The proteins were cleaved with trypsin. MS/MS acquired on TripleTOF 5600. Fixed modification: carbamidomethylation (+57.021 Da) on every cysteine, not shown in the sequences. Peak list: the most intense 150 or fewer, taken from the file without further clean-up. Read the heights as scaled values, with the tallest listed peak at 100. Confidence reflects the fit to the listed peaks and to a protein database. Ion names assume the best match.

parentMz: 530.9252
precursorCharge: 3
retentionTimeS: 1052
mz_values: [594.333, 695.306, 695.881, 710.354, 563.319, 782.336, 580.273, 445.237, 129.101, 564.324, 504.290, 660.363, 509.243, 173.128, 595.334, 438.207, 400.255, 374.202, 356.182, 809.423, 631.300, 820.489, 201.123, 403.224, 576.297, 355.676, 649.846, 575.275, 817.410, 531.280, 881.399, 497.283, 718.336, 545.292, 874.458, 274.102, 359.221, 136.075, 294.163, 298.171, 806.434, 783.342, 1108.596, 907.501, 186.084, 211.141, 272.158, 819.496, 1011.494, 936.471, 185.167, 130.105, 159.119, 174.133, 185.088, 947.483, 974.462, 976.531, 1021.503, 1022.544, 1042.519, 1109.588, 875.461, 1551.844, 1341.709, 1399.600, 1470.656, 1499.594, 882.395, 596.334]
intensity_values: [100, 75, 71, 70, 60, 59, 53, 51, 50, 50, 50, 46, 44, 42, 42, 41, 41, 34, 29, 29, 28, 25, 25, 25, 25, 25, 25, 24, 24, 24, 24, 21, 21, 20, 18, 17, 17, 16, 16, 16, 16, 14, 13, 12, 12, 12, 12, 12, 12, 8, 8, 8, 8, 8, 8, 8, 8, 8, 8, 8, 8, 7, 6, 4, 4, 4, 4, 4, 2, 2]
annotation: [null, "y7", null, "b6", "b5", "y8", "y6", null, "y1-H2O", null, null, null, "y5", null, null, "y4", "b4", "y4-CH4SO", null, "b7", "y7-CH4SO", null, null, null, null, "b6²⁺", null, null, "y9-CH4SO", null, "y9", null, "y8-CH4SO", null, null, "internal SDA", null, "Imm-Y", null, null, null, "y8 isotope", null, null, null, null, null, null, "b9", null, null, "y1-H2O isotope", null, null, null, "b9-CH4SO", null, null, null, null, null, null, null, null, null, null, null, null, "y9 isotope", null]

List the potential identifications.
KGTLYM[Oxidation]VSDAAGSM[Oxidation]K
ID confidence: probable, 90%

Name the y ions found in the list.
y4, y5, y6, y7, y8 and y9.

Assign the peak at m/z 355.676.
The peak at m/z 355.676 is the ion b6²⁺, which here means the first 6 residues (KGTLYM), charge 2+.

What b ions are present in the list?
b4, b5, b6, b7 and b9.